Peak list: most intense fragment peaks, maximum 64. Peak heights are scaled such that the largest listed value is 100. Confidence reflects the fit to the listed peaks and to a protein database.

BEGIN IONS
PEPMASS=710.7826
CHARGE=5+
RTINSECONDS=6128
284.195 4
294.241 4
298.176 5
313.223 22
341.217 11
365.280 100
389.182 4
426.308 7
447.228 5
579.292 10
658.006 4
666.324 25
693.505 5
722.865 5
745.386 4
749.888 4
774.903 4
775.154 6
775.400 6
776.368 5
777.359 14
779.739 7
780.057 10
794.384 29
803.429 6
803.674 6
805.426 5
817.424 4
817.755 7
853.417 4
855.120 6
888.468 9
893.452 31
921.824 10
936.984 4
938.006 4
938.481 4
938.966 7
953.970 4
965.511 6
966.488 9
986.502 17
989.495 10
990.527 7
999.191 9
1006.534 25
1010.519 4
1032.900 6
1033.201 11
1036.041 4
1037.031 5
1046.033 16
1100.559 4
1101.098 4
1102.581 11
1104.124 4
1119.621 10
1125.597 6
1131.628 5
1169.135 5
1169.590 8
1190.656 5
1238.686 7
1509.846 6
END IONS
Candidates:
#1 GLGILTTMTVLLHEVPHEVGDFAILVQSGC[+57.0215]SKK	0.99
Modifications: carbamidomethylation on C30; Matched intensity: 49%; Protein: Zinc transporter SLC39A7 (SLC39A7, Q92504); Residues: 346-378; Taxon: Homo sapiens; Neutral mass: 3548.877 Da; Order taken from the database: G1-I4, L5-T6, T9-V10, P16-F22, G29-K33
Identified fragments: 284.195 (internal LGI); 313.223 (a4); 341.217 (b4); 389.182 (y7-NH3^2+); 447.228 (y8^2+); 579.292 (y5); 658.006 (y18^3+); 666.324 (y6); 776.368 (y7-H2O); 777.359 (y7-NH3); 779.739 (y21^3+); 794.384 (y7); 817.424 (y22^3+); 817.755 (y22^3+ isotope); 855.120 (y23^3+); 893.452 (y8); 921.824 (y25^3+); 965.511 (y26^3+); 986.502 (y18^2+); 989.495 (y9-NH3); 999.191 (y27^3+); 1006.534 (y9); 1036.041 (y19^2+); 1100.559 (y20^2+); 1102.581 (y10-NH3); 1119.621 (y10); 1190.656 (y11)

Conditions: Taxon: Homo sapiens. Proteolysis was carried out with trypsin. Spectra were acquired by HCD fragmentation.